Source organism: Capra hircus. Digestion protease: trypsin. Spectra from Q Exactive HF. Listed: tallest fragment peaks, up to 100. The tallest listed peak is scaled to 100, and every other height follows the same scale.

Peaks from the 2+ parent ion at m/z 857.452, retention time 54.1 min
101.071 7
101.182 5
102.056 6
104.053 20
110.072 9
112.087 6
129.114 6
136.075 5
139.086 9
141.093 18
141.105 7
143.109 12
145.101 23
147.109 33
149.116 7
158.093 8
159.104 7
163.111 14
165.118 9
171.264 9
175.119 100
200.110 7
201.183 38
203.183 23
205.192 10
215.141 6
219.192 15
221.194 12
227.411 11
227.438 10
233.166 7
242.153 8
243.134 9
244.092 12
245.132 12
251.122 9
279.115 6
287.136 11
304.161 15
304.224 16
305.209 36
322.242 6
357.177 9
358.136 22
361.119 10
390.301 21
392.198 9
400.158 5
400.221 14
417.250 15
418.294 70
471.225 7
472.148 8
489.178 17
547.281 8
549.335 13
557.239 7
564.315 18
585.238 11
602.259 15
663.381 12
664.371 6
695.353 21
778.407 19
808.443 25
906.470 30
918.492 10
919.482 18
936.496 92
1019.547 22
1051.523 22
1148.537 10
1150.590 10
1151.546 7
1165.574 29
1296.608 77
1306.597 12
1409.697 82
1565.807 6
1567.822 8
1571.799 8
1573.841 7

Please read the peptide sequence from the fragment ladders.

A neutral mass of 1712.889 Da follows from the precursor at m/z 857.452 with charge 2+.

The y ions, taken from the C-terminus, build up from water plus a proton (19.018):
y1 175.119: +156.101 = R
y2 304.161: +129.042 = E
y3 417.250: +113.089 = L/I
y4 564.315: +147.065 = F
y5 695.353: +131.038 = M
y6 808.443: +113.090 = L/I
y7 936.496: +128.053 = Q
y8 1051.523: +115.027 = D
y9 1165.574: +114.051 = N
y10 1296.608: +131.034 = M
Last y -> MH+ (whole peptide): 417.29 = L/I with the terminal +304.21

b series, read from the N-terminus, starting from a proton (1.007):
b1 418.294: +417.287 = L/I with the terminal +304.21
b2 549.335: +131.041 = M
b3 663.381: +114.046 = N
b4 778.407: +115.026 = D
b5 906.470: +128.063 = Q
b6 1019.547: +113.077 = L/I
b7 1150.590: +131.043 = M

Record: peptide [iTRAQ8plex]-IMNDQLMFLER, matched; mass 1712.890 Da, calculated. These steps cannot tell L from I.

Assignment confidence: 99%
Explained peaks:
101.071 → immonium Q
102.056 → immonium E
104.053 → immonium M
112.087 → immonium R-17
129.114 → immonium R
158.093 → y1-17
175.119 → y1
215.141 → int. LE-28
243.134 → int. LE
244.092 → int. DQ
245.132 → int. LM
251.122 → int. MF-28
279.115 → int. MF
287.136 → y2-17
304.161 → y2
357.177 → int. DQL
358.136 → int. NDQ
361.119 → int. MND
390.301 → a1
392.198 → int. LMF
400.221 → y3-17
417.250 → y3
418.294 → b1
489.178 → int. MNDQ
549.335 → b2
564.315 → y4
663.381 → b3
695.353 → y5
778.407 → b4
808.443 → y6
906.470 → b5
918.492 → y7-18
936.496 → y7
1019.547 → b6
1051.523 → y8
1148.537 → y9-17
1150.590 → b7
1165.574 → y9
1296.608 → y10